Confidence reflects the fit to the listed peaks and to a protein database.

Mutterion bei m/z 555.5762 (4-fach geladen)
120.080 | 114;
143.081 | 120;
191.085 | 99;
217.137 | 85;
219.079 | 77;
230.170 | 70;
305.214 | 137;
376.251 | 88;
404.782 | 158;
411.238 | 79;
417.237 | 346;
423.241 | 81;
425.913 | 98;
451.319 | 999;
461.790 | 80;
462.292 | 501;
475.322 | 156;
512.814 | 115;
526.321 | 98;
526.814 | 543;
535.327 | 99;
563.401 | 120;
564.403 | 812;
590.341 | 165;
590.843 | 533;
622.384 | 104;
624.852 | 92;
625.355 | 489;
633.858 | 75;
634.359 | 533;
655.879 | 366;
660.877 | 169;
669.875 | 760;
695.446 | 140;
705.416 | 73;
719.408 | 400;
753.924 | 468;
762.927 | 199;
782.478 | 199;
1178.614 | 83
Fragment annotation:
451.319 → y1 +K[TMTpro]
564.403 → y2 +L
695.446 → y3 +M
782.478 → y4 +S
376.251 → b1 +[TMTpro]-A
404.782 → b2 2+ +K[TMTpro]
462.292 → b3 2+ +D
526.814 → b4 2+ +E
590.843 → b5 2+ +Q
634.359 → b6 2+ +S
669.875 → b7 2+ +A
719.408 → b8 2+ +V
762.927 → b9 2+ +S
625.355 → b6-H2O 2+
660.877 → b7-H2O 2+
753.924 → b9-H2O 2+
191.085 → int SM-CO
219.079 → int SM
305.214 → cleaved tag
First choice: [TMTpro]-AK[TMTpro]DEQSAVSMLK[TMTpro]
Probability correct: 0.99
Mass error: -2.5 ppm | Protein's organism: Homo sapiens | Precursor neutral mass: 2218.276 Da | Residues the ladder does not order: none

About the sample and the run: Sample source (organism): Homo sapiens. Sample conditions: run type: fraction series; material: spinal cord tissue; extract: high-pH reversed-phase peptide fraction; fraction: 06. Digested with trypsin. Precursors were fragmented using HCD; instrument: Orbitrap Astral.